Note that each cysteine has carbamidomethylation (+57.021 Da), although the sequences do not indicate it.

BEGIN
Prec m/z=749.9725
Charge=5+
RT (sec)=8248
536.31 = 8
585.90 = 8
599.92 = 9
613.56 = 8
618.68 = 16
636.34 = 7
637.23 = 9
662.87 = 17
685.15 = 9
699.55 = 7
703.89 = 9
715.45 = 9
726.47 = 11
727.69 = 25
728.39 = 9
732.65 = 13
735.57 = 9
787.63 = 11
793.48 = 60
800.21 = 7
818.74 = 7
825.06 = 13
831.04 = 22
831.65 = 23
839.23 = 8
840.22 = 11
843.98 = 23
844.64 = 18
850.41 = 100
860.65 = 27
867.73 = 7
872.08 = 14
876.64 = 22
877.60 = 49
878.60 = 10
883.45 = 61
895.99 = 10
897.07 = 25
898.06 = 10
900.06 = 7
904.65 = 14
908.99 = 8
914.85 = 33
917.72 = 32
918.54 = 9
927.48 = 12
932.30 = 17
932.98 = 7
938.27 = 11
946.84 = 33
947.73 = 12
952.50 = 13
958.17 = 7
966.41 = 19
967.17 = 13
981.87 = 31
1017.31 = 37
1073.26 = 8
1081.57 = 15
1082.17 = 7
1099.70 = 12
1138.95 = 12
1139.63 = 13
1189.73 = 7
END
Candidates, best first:
  IMTEHLNIFVGLTDEAQNAEIMIEKEEDQKEK (high, 90%)
Formula: C161H261N41O57S2
Calculated mass: 3744.8226 Da
Mass error: +0.9 ppm
Organism: Staphylococcus aureus
Observed mass: 3744.826 Da
Order not shown by the fragments: I1-N7, G11-L12, D14-E15, A19-K32
Annotated peaks: b10²⁺ at 599.92, b12²⁺ at 685.15, b13²⁺ at 735.57, b7 at 839.23, y22³⁺ at 850.41, y14²⁺ at 860.65, y23³⁺ at 883.45, y15²⁺ at 917.72, b8 at 952.50, y16²⁺ at 981.87, y17²⁺ at 1017.31, y18²⁺ or b9-H2O at 1081.57, b9 at 1099.70, y19²⁺ at 1138.95, y20²⁺ at 1189.73

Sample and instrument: The material is from Staphylococcus aureus subsp. aureus str. Newman. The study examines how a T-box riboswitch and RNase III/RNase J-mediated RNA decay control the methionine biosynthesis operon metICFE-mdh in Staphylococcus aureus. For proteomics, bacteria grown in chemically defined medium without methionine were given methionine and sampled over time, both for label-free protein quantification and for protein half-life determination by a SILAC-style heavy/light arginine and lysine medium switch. Proteins were digested with trypsin. The technique used to fragment the peptides was CID. Fragments were measured at unit resolution, so match them within 0.5 m/z.